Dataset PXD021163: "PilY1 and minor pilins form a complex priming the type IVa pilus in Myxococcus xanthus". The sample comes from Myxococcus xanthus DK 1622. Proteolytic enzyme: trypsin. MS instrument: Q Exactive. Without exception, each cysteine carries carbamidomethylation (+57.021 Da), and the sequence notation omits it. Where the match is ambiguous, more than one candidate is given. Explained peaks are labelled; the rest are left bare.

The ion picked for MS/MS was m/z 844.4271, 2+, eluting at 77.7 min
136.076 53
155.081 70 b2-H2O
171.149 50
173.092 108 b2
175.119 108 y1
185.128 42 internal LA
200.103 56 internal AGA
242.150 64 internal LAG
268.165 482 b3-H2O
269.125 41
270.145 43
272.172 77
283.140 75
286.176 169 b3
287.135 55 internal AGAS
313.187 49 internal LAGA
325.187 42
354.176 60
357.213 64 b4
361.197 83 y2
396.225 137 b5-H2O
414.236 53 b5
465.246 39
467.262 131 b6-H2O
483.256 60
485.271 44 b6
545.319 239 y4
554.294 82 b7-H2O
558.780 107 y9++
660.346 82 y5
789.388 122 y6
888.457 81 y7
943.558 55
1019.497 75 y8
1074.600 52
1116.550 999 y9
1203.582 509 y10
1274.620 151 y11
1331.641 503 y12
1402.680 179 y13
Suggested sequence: ATLAGASPMVEDAIWR - very strong, 99%
Mods: none
Elemental formula: C74H118N20O23S
Share of listed intensity explained: 88%
Bonds covered: 13 of 15
Protein: non-specific serine/threonine protein kinase (MXAN_1234, Q1DCY0)
Organism: Myxococcus xanthus
Precursor neutral mass: 1686.840 Da